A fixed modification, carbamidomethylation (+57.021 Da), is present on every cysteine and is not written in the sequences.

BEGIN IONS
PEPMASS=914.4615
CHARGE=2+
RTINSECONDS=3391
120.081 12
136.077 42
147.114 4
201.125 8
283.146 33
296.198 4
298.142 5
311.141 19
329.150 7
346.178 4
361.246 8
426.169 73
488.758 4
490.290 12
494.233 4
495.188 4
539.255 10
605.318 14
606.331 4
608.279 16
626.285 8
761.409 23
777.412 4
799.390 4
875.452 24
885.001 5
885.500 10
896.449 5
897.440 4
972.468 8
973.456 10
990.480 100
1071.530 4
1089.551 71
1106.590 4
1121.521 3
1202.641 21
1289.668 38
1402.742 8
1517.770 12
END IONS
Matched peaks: {"147.114": "y1 +K", "361.246": "y3 +TL", "490.290": "y4 +E", "605.318": "y5 +D", "761.409": "y7 +GV", "875.452": "y8 +N", "990.480": "y9 +N(+0.98)", "1089.551": "y10 +V", "1202.641": "y11 +L", "1289.668": "y12 +S", "1402.742": "y13 +L", "1517.770": "y14 +D", "311.141": "b2 +YF", "426.169": "b3 +D", "539.255": "b4 +L", "626.285": "b5 +S", "972.468": "y9-H2O", "973.456": "y9-NH3", "1071.530": "y10-H2O", "608.279": "b5-H2O", "283.146": "a2", "201.125": "internal LS", "329.150": "internal VN(+0.98)N", "120.081": "immonium F", "136.077": "immonium Y"}
Plausible peptides:
1. YFDLSLVN(+0.98)NGVDETLK (0.90)
2. YFDLSLVNN(+0.98)GVDETLK (0.05)
The fragments leave the site open.
Modified residues: deamidation on N8
Chemical formula: C82H126N18O29
Explained intensity: 90%
Bond coverage: 12 of 15
Protein match: 55 kDa erythrocyte membrane protein (MPP1, Q00013)
Position in protein: 429-444
Neutral mass: 1826.908 Da
Residues whose order the peaks leave open: Y1-F2, G10-V11, T14-L15

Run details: Organism: Homo sapiens. The data were collected using HCD fragmentation.